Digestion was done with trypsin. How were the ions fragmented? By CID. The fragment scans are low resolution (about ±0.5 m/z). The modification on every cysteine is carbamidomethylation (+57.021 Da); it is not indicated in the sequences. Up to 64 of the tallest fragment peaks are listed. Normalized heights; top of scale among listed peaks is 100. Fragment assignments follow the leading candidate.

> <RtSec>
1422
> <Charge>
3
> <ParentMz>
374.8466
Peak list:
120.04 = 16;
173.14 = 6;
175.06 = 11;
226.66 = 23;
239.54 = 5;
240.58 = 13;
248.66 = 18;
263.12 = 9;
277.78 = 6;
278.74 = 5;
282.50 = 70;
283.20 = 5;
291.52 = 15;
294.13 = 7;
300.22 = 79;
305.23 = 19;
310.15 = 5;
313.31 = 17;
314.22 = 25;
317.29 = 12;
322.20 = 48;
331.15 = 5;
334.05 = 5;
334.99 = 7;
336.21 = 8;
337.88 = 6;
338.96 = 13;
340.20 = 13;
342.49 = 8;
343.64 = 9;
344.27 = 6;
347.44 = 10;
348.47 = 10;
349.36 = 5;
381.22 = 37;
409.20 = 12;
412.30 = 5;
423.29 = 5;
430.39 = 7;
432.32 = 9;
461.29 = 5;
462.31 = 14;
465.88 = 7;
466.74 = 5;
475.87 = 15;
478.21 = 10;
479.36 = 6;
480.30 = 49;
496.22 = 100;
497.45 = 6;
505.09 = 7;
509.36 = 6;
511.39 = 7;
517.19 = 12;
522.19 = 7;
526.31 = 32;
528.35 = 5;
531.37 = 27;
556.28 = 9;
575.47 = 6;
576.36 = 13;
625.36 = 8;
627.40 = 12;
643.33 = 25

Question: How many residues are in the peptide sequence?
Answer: Residues: 10.

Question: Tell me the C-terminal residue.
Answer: It is lysine (K).

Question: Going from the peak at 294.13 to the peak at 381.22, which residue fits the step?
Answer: Observed 87.09, residue mass 87.03, matched to serine (S).

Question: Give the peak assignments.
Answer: immonium F (120.04), b2 (173.14), b5++ (240.58), y4++ (248.66), y2 (294.13), b6-H2O++ (305.23), b3 (310.15), b6++ (314.22), y5++ (322.20), y3 (381.22), b4 (409.20), b5-H2O (462.31), y8++ (475.87), y4-H2O (478.21), b5 (480.30), y4 (496.22), y9++ (526.31), b6 (627.40), y5 (643.33)

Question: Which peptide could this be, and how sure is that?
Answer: ATHVAFDSM[Oxidation]K
Assignment confidence: confident, 99%
Next best: nothing close

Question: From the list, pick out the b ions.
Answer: b2, b3, b4, b5 and b6.

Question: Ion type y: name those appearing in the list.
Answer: y2, y3, y4, y5, y8 and y9.

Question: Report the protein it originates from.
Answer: 1-acyl-sn-glycerol-3-phosphate acyltransferase epsilon (Agpat5, Q9D1E8, Mus musculus), residues 210 to 219; it is shared, with other genes numbering 1.

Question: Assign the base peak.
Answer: The m/z 496.22 peak is y4, meaning the last 4 residues (DSMK), charge 1+.